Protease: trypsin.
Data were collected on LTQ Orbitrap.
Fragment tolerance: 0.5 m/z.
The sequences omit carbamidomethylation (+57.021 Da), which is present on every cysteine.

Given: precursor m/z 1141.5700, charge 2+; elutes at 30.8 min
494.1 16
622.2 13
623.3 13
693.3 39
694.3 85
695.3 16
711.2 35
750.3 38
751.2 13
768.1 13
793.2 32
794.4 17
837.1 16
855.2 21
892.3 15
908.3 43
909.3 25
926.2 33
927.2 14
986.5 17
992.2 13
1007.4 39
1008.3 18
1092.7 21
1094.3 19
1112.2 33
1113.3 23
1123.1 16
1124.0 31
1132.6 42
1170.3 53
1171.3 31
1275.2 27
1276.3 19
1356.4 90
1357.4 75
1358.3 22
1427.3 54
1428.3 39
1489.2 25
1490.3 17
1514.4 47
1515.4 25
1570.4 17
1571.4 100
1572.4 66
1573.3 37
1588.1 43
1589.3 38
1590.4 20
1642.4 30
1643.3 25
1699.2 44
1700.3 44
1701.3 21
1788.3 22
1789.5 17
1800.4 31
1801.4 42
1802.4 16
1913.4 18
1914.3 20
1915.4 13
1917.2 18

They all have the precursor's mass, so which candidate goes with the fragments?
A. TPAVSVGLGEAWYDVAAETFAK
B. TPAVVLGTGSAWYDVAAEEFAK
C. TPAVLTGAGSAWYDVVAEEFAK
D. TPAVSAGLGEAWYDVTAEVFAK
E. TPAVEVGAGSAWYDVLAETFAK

Best fit: C

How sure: confident, 99%
Annotated peaks: y4 (494.1); b7-18 (622.2); y5 (623.3); b8-18 (693.3); y6 (694.3); y6 M+1 (695.3); b8 (711.2); b9-18 (750.3); b9-18 M+1 (751.2); b9 (768.1); y7 (793.2); y7 M+1 (794.4); b10-18 (837.1); b10 (855.2); y8 (892.3); b11-18 (908.3); b11-18 M+1 (909.3); b11 (926.2); b11 M+1 (927.2); y9 (1007.4); y9 M+1 (1008.3); b12-18 (1094.3); b12 (1112.2); b12 M+1 (1113.3); p-18^2 (1132.6); y10 (1170.3); y10 M+1 (1171.3); b13 (1275.2); b13 M+1 (1276.3); y11 (1356.4); y11 M+1 (1357.4); y12 (1427.3); y12 M+1 (1428.3); y13 (1514.4); y13 M+1 (1515.4); b16-18 (1570.4); y14 (1571.4); y14 M+1 (1572.4); y15 (1642.4); y15 M+1 (1643.3); y17 (1800.4); y17 M+1 (1801.4)